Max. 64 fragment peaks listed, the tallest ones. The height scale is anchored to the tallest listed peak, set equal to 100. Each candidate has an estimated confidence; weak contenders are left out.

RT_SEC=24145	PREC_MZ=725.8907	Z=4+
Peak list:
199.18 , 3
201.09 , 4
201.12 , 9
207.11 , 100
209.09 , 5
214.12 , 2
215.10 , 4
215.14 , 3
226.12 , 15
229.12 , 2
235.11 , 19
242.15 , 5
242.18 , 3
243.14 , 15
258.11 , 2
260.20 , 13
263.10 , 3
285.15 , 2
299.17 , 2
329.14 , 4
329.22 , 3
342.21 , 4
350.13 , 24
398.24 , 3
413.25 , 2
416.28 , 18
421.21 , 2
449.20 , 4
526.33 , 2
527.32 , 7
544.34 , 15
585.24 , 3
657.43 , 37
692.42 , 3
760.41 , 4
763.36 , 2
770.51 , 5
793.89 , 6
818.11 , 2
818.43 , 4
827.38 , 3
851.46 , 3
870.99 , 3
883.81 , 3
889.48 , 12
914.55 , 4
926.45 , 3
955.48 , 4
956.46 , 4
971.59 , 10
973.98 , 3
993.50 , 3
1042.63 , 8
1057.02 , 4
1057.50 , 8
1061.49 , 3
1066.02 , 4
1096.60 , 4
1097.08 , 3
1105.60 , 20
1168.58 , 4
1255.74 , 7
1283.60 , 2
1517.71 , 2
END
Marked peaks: 207.11 is a2, 657.43 is y6, 350.13 is b3, 1105.60 is y23^2, 235.11 is b2, 416.28 is y4, 243.14 is internal NK, 544.34 is y5, 260.20 is y2, 889.48 is y27^3, 971.59 is y10, 201.12 is internal SI, 1057.50 is b22-17^2, 1042.63 is y11, 1255.74 is y14, 527.32 is y5-17, 770.51 is y7, 242.15 is internal LQ, 215.10 is internal DV, 1096.60 is y23-18^2, 329.14 is internal DVN, 449.20 is b4, 1066.02 is b22^2, 342.21 is internal VNK, 1057.02 is b22-18^2, 914.55 is y9, 398.24 is internal LQGV, 1061.49 is b10, 263.10 is internal FD, 585.24 is internal PGSEVD, 870.99 is y18^2, 1097.08 is y23-17^2, 242.18 is y2-18, 692.42 is y15^2, 329.22 is y6^2, 229.12 is internal EV, 1517.71 is b14, 818.11 is y25^3, 299.17 is internal LQG, 421.21 is a4, 214.12 is internal VN, 285.15 is internal QGV
Candidates: {"SFDVNKPGSEVDELKGGVAGGSILQGVLK": "confident, 99%"}
PTMs: none
Elemental formula: C127H210N34O43
Calculated monoisotopic mass: 2899.5291 Da
Mass error: +1.6 ppm
Matched intensity: 83%
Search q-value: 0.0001
Protein: protein-synthesizing GTPase (TRIADDRAFT_37737, B3RYA1)
Residues the ladder does not order: S1-F2, N5-K6, P7-E10, D12-L14, G16-V18, G21-S22, G26-V27, L28-K29

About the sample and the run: Source organism: Trichoplax sp. H2. Peptides were generated by digestion with trypsin. Acquisition details: instrument Q Exactive, fragmentation HCD.